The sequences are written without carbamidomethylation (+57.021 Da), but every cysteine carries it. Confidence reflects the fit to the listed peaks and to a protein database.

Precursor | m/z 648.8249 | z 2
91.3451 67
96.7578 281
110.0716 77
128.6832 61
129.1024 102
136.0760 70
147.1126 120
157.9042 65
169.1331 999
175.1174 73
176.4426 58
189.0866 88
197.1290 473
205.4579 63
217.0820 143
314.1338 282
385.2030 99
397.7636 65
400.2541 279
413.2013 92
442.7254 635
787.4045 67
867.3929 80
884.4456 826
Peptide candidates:
  SEPVPASNDGPVK | 0.99
Chemical formula: C55H89N15O21 | Calculated mass: 1295.6357 Da | Precursor mass error: -0.4 ppm | Protein: Protein disulfide-isomerase (TRIADDRAFT_63251, B3RSE4) | Protein positions: 333-345
Annotated peaks: 147.1126: y1, 400.2541: y4, 884.4456: y9, 442.7254: y9^2, 217.0820: b2, 314.1338: b3, 413.2013: b4, 129.1024: y1-18, 189.0866: a2, 169.1331: internal PV-28, 197.1290: internal PV

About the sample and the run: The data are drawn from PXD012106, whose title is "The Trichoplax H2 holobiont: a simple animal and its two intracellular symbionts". The sample was sourced from Trichoplax sp. H2. Recorded for this sample: material: whole animals. Digested with trypsin. Fragmentation by HCD; spectra measured on Q Exactive.